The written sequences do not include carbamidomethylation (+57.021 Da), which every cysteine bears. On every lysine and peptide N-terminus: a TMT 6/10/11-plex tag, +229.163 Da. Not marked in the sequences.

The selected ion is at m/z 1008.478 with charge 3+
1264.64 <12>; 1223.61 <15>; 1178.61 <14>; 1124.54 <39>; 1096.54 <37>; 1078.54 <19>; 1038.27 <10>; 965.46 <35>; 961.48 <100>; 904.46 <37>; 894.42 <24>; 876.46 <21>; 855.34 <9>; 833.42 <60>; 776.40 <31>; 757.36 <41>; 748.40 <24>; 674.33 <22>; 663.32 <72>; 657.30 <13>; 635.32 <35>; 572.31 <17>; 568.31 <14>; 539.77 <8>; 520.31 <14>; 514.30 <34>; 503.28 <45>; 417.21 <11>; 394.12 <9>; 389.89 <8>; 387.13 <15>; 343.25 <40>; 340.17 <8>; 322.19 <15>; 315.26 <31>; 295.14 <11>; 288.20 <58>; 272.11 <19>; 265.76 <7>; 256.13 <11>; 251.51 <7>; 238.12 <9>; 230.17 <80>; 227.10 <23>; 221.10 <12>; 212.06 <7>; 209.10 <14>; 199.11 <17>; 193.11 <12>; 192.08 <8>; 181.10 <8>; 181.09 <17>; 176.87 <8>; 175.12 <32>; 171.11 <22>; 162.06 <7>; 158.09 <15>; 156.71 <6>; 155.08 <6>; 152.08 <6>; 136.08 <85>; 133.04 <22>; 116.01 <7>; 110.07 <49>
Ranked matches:
1. ICCIGAGYVGGPTCSVIAHM[+15.9949]CPEIR [99%]
Modifications: oxidation on M20 | Formula: C124[13C]4H208N35[15N]O38S5 | Theoretical neutral mass: 3022.4158 Da | Backbone bonds with an ion: 13 of 24 | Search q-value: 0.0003 | Protein match: UDP-glucose 6-dehydrogenase (UGDH, O60701) | Position in protein: 7-31 | Observed mass: 3022.412 Da | Residues whose order the peaks leave open: G10-M20, P22-E23
Peak annotations: 961.48 [b(7)] | 136.08 [Y immonium] | 230.17 [tag ion] | 663.32 [b(3)] | 833.42 [b(5)] | 288.20 [y(2)] | 110.07 [H immonium] | 503.28 [b(2)] | 757.36 [y(6)-CH4SO] | 343.25 [b(1)] | 1124.54 [b(8)] | 904.46 [b(6)] | 1096.54 [a(8)] | 635.32 [a(3)] | 965.46 [y(8)-CH4SO] | 514.30 [y(4)] | 175.12 [y(1)] | 315.26 [a(1)] | 776.40 [b(4)] | 894.42 [y(7)-CH4SO] | 748.40 [a(4)] | 227.10 [internal-PE] | 171.11 [internal-IG] | 674.33 [y(5)] | 876.46 [a(6)] | 1078.54 [y(9)-CH4SO] | 199.11 [internal-PT] | 1223.61 [b(9)] | 322.19 [internal-IAH] | 387.13 [internal-CPE] | 209.10 [internal-AH] | 657.30 [y(5)-NH3] | 1264.64 [y(11)-CH4SO] | 256.13 [internal-GPT] | 238.12 [internal-GPT-H2O]

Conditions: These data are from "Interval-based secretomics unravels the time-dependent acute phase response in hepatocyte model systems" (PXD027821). Sample organism: Homo sapiens. The sample: material: secretome (cell culture supernatant). Proteins were proteolysed with trypsin. Which instrument? Q Exactive.